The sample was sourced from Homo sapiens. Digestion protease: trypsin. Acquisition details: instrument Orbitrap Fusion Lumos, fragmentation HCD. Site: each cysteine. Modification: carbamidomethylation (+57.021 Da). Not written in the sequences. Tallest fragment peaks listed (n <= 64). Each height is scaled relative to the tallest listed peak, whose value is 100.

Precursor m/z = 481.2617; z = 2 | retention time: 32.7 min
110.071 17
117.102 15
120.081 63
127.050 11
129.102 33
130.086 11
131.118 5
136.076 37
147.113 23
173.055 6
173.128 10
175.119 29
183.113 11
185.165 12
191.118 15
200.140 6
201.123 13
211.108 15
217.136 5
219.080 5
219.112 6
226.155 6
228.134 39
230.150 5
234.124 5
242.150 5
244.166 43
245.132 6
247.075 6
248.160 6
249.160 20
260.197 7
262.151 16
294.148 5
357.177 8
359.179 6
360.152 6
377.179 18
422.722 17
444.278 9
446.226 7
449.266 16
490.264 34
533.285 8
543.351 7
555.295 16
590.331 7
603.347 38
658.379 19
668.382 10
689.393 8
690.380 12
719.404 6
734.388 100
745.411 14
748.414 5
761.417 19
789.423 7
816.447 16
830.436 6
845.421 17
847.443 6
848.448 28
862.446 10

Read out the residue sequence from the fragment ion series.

For precursor m/z 481.2617 and charge 2+: neutral mass 960.509 Da.

The y ladder begins at 19.018 (water plus a proton) and is read from the C-terminus:
y1 175.119: +156.101 = R
y3 377.179: +202.060 = possibly A + M, or D + S (order not shown)
y4 490.264: +113.085 = L/I
y5 603.347: +113.083 = L/I
y6 734.388: +131.041 = M
y7 862.446: +128.058 = Q
From the final y ion to the whole peptide (MH+): 99.07 = V

b series, read from the N-terminus, starting from a proton (1.007):
b2 228.134: +227.127 = possibly A + R, or L/I + N, or Q + V (order not shown)
b3 359.179: +131.045 = M

Reading, N- to C-terminus: VQMLL<202.060>R (unresolved stretches are given as masses). L = Leu or Ile.

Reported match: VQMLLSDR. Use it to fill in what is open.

- SD: calculated 202.059, observed 202.060
Total: 960.506 Da calculated, 960.509 Da from the precursor.

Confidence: near certain
Explained peaks: 734.388 = y_6 | 228.134 = b_2 | 603.347 = y_5 | 490.264 = y_4 | 175.119 = y_1 | 377.179 = y_3 | 845.421 = y_7-NH3 | 422.722 = y_7-H2O²⁺ | 211.108 = b_2-NH3 | 862.446 = y_7 | 359.179 = b_3 | 200.140 = a_2 | 360.152 = y_3-NH3